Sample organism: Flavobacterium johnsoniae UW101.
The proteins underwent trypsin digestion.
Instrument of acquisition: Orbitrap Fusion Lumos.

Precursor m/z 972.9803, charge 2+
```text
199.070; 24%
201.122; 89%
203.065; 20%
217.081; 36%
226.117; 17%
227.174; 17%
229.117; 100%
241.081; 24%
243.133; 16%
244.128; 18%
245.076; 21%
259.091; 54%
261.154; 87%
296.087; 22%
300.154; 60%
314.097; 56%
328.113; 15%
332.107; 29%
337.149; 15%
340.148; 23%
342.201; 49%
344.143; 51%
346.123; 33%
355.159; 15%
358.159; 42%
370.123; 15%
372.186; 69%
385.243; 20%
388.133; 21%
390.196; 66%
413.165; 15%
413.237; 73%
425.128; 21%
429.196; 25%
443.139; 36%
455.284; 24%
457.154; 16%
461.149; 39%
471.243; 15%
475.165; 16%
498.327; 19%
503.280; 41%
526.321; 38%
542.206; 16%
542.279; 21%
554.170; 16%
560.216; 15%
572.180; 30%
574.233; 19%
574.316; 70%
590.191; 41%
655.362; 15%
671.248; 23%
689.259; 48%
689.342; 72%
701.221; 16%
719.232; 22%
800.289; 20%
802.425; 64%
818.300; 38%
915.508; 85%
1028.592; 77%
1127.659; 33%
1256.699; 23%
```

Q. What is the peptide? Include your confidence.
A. VEDSEEEVILLDAIENK (prob. 0.99)

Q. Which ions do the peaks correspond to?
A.
199.070: internal-SE-18
201.122: a(2)
203.065: internal-DS
217.081: internal-SE
227.174: internal-IL
229.117: b(2)
241.081: internal-EE-18
243.133: internal-IE
244.128: y(2)-17
245.076: internal-ED
259.091: internal-EE
261.154: y(2)
300.154: internal-LDA
314.097: internal-EDS-18
328.113: internal-SEE-18
332.107: internal-EDS
340.148: internal-EEV-18
342.201: internal-EVI
344.143: b(3)
346.123: internal-SEE
358.159: internal-EEV
370.123: internal-EEE-18
372.186: y(3)-18
388.133: internal-EEE
390.196: y(3)
413.165: b(4)-18
413.237: internal-LLDA
429.196: internal-DAIE
455.284: internal-EVIL
461.149: internal-EDSE
471.243: internal-EEVI
475.165: internal-SEEE
503.280: y(4)
542.206: b(5)-18
560.216: b(5)
574.316: y(5)
671.248: b(6)-18
689.259: b(6)
689.342: y(6)
800.289: b(7)-18
802.425: y(7)
818.300: b(7)
915.508: y(8)
1028.592: y(9)
1127.659: y(10)
1256.699: y(11)

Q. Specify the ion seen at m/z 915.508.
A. You are looking at y(8) at m/z 915.508, which corresponds to the last 8 residues (LLDAIENK), charge 1+.

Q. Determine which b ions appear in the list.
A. b2, b3, b5, b6 and b7.

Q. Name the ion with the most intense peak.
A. At m/z 229.117 the ion is b(2), which denotes the first 2 residues (VE), charge 1+.

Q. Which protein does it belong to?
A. oxoglutarate dehydrogenase (succinyl-transferring) (kgd, A5FKI2), residues 626 to 642.